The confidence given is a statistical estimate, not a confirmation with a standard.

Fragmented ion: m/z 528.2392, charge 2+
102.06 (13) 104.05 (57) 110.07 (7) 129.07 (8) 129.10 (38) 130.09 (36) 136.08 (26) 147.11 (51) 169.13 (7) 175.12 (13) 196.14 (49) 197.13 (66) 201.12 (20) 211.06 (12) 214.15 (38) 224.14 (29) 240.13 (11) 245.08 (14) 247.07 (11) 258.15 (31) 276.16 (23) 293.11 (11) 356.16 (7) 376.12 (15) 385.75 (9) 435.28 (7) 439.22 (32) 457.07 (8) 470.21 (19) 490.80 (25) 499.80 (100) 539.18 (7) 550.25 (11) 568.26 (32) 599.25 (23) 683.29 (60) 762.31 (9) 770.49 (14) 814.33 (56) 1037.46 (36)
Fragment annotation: [(147.11, "y(1)"), (276.16, "y(2)"), (439.22, "y(3)"), (568.26, "y(4)"), (683.29, "y(5)"), (814.33, "y(6)"), (129.10, "y(1)-H2O"), (130.09, "y(1)-NH3"), (258.15, "y(2)-H2O"), (550.25, "y(4)-H2O"), (224.14, "b(2)-H2O"), (356.16, "b(3)-NH3"), (470.21, "b(4)-H2O"), (599.25, "b(5)-H2O"), (762.31, "b(6)-H2O"), (214.15, "a(2)"), (245.08, "int(DE)"), (247.07, "int(MD)"), (293.11, "int(EY)"), (376.12, "int(MDE)"), (539.18, "int(MDEY)"), (102.06, "imm E"), (104.05, "imm M"), (136.08, "imm Y")]
ID: QLMDEYEK
Estimated confidence: 99%
Mods: none; Formula: C45H70N10O17S; Calculated mass: 1054.4641 Da; Matched intensity: 62%; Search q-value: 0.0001; Observed mass: 1054.464 Da

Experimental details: Source organism: Bacillus subtilis subsp. subtilis str. 168. The sample: strain: 168. Digestion of the proteins employed trypsin. Instrument | Q Exactive.